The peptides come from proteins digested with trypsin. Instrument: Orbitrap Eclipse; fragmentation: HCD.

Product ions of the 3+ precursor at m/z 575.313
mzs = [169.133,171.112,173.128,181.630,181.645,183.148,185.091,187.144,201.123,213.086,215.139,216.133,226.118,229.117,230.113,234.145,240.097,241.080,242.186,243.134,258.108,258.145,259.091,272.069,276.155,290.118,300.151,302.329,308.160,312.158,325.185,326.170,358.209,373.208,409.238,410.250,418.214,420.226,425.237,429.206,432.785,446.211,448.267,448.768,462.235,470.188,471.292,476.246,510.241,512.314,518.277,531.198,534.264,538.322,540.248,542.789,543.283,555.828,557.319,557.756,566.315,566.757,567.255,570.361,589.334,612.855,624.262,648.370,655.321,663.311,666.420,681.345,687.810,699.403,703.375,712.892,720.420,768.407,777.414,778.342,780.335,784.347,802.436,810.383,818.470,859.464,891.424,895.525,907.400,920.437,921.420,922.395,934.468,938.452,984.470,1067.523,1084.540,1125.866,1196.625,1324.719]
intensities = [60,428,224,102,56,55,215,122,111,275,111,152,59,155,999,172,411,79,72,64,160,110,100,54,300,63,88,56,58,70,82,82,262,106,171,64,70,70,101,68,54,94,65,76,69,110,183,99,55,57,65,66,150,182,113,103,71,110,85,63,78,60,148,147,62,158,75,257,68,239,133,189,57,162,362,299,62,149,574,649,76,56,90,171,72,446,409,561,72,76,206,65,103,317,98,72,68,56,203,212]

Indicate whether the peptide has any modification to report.
The answer is no.

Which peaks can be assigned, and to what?
230.113 = y(2) +PN | 358.209 = y(3) +K | 471.292 = y(4) +I | 570.361 = y(5) +V | 699.403 = y(6) +E | 895.525 = y(8) +PV | 448.267 = y(8)++ | 512.314 = y(9)++ +K | 555.828 = y(10)++ +S | 612.855 = y(11)++ +N | 648.370 = y(12)++ +A | 712.892 = y(13)++ +E | 777.414 = y(14)++ +E | 171.112 = b(2) +AV | 213.086 = y(2)-NH3 | 768.407 = y(14)-H2O++ | 308.160 = int(PVE-H2O) | 326.170 = int(PVE) | 425.237 = int(PVEV) | 538.322 = int(PVEVI) | 666.420 = int(PVEVIK)

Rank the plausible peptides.
AVEEANSKPVEVIKPN 99%

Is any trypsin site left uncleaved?
There are none.

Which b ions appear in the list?
b2.